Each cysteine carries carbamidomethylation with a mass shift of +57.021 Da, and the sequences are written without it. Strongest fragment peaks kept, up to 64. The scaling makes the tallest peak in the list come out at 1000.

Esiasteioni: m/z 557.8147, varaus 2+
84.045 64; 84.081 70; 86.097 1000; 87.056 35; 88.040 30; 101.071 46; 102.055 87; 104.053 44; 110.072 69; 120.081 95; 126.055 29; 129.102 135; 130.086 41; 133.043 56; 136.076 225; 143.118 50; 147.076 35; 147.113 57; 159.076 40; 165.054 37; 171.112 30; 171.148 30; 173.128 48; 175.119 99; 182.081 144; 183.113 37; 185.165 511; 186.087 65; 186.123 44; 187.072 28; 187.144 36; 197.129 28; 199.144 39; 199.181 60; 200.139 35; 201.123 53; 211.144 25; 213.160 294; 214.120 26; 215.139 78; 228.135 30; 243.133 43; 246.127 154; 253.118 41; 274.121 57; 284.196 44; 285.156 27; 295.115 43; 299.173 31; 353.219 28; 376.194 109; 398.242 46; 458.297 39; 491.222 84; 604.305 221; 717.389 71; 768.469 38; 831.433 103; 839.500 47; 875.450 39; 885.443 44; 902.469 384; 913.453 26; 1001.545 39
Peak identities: 175.119 (y1); 376.194 (y3); 491.222 (y4); 604.305 (y5); 717.389 (y6); 831.433 (y7); 902.469 (y8); 1001.545 (y9); 213.160 (b2); 284.196 (b3); 398.242 (b4); 885.443 (y8-NH3); 185.165 (a2); 143.118 (internal VA-CO); 171.112 (internal VA); 186.087 (internal AN); 200.139 (internal NI-CO); 228.135 (internal NI); 285.156 (internal VAN); 299.173 (internal ANI); 86.097 (imm. L/I); 87.056 (imm. N); 88.040 (imm. D)
Leading candidate: IVANILDNSR (high)
Chemical formula: C47H83N15O16
Theoretical neutral mass: 1113.6142 Da
Error: +0.6 ppm
Share of listed intensity explained: 59%
Cleavages seen: 8 of 9
Source protein: glucose-6-phosphate dehydrogenase (NADP(+)) (GL50803_008682, A8BWM5)
Species: Giardia intestinalis

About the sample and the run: Species of origin: Giardia lamblia ATCC 50803. Experimental condition: material: trophozoite cells; medium: TYI-S-33; strain: WB-C6; genotype: parental, metronidazole sensitive. Enzyme: trypsin. The peptide ions were fragmented by HCD; the mass spectrometer was Q Exactive Plus.